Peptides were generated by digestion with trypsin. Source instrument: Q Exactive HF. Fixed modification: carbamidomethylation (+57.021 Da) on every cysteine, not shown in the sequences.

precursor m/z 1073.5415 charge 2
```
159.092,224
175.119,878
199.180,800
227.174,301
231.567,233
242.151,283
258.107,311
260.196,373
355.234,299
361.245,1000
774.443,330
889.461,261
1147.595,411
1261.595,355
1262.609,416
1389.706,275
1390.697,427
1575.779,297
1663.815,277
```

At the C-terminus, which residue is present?
It is lysine (K).

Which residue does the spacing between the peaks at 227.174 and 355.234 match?
The residue matching the gap of 128.060 is glutamine (Q), residue mass 128.059.

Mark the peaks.
y2 +IK (260.196); y3 +T (361.245); y7 (774.443); y8 +D (889.461); y11 +DWA (1261.595); y12 +K (1389.706); y13 +W (1575.779); b2 +LL (227.174); b3 +Q (355.234); a2 (199.180); int. LQ (242.151); int. QE (258.107); immonium W (159.092); y11 iso1 (1262.609); y12 iso1 (1390.697)

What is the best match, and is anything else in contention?
- LLQESWKDWADENGITIK [99%]

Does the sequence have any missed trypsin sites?
1 left uncut: after K7.

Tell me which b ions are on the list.
b2 and b3.